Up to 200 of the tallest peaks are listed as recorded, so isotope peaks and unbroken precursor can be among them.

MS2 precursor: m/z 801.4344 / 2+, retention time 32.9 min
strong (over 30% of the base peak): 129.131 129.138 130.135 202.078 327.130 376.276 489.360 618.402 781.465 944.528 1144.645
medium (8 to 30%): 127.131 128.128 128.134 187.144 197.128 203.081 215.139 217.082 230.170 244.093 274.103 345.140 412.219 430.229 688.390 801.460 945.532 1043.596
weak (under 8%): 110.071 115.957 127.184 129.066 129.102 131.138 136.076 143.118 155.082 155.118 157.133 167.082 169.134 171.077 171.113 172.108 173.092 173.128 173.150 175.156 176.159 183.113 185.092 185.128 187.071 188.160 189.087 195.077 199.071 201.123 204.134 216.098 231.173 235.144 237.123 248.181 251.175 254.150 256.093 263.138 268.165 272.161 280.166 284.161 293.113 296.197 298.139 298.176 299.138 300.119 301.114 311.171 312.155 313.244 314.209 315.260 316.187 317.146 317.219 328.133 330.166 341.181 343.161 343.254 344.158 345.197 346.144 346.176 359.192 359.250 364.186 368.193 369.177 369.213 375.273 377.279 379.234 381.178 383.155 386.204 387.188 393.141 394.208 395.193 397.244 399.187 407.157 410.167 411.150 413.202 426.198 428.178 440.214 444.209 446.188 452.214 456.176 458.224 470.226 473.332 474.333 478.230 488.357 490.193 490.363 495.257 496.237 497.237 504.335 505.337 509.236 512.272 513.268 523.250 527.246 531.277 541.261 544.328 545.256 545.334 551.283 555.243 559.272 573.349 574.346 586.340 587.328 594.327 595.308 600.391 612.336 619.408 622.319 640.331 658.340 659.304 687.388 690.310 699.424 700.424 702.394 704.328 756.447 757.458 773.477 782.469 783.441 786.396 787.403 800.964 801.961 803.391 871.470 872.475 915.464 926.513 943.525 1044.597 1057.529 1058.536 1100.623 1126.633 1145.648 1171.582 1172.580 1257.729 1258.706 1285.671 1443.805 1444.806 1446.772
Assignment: AGDTITVYYEIK(+229.16) [almost certain, 99%]
Mods: a TMT 6/10/11-plex tag on K12 | Formula: C71[13C]4H117N14[15N]O23 | Mass error: -0.6 ppm | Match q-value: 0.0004 | Precursor neutral mass: 1600.854 Da
Marked peaks:
ion	m/z
y1 +K(+229.16)	376.276
y2 +I	489.360
y3 +E	618.402
y4 +Y	781.465
y5 +Y	944.528
y6 +V	1043.596
y7 +T	1144.645
y8 +I	1257.729
b3 +AGD	244.093
b4 +T	345.140
b5 +I	458.224
b6 +T	559.272
b7 +V	658.340
y1-NH3	359.250
y3-H2O	600.391
y5-H2O	926.513
y7-H2O	1126.633
b4-H2O	327.130
b5-H2O	440.214
b6-H2O	541.261
b7-H2O	640.331
b8-H2O	803.391
a3	216.098
a4	317.146
a5	430.229
a6	531.277
internal TV-CO	173.128
internal TV-H2O	183.113
internal TI-CO	187.144
internal DT-CO	189.087
internal TI-H2O	197.128
internal DT-H2O	199.071
internal TV	201.123
internal TI	215.139
internal DT	217.082
internal VY-CO	235.144
internal GDT-H2O	256.093
internal VY	263.138
internal GDT	274.103
internal YE	293.113
internal ITV-H2O	296.197
internal TIT-H2O	298.176
internal DTI-H2O	312.155
internal ITV	314.209
internal TIT	316.187
internal DTI	330.166
internal TVY-H2O	346.176
internal TVY	364.186
internal GDTI	387.188
internal YYE	456.176
internal TVYY	527.246
internal VYYE	555.243
Y immonium	136.076
whole tag	230.170
tag reporter	127.131
tag reporter	128.128
tag reporter	128.134
tag reporter	129.131
tag reporter	129.138
tag reporter	130.135
tag reporter	131.138
whole tag isotope	231.173
b4-H2O isotope	328.133
b4 isotope	346.144
y1 isotope	377.279
y2 isotope	490.363
y3 isotope	619.408
y4 isotope	782.469
y5 isotope	945.532
y6 isotope	1044.597
y7 isotope	1145.648

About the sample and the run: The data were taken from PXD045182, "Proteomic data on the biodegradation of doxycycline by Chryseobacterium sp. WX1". The sample under study is from Chryseobacterium sp. P567. Sample conditions: strain: WX1; material: cells; time: 24 h; medium: doxycycline degradation medium. Enzymatic digestion was performed using trypsin. Tandem mass spectra were obtained on Orbitrap Exploris 480 by means of HCD fragmentation.